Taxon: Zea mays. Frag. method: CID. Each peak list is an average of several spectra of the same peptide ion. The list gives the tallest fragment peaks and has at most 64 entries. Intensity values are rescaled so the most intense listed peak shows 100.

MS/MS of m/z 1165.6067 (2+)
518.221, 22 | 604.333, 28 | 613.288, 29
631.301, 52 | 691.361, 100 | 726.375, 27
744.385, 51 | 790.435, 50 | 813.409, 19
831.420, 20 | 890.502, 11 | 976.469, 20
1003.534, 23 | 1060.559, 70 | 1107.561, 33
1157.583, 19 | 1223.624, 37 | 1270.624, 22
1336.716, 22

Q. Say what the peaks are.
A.
- b5, 518.22
- y5, 604.33
- b6-H2O, 613.29
- b6, 631.30
- y6, 691.36
- b7-H2O, 726.38
- b7, 744.39
- y7, 790.44
- b8-H2O, 813.41
- b8, 831.42
- b9-H2O, 976.47
- y9, 1003.53
- y10, 1060.56
- b10, 1107.56
- y11, 1223.62
- b11, 1270.62
- y12, 1336.72

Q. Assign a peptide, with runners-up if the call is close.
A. EMASVLLSYLYGNVVSSTQIR
Posterior probability: 99%

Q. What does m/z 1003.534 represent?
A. The peak at m/z 1003.534 belongs to y9, i.e. the last 9 residues (NVVSSTQIR), charge 1+.

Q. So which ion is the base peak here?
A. m/z 691.361 = y6; the last 6 residues (SSTQIR), charge 1+.

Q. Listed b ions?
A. b5, b6, b7, b8, b10 and b11.

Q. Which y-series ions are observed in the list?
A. y5, y6, y7, y9, y10, y11 and y12.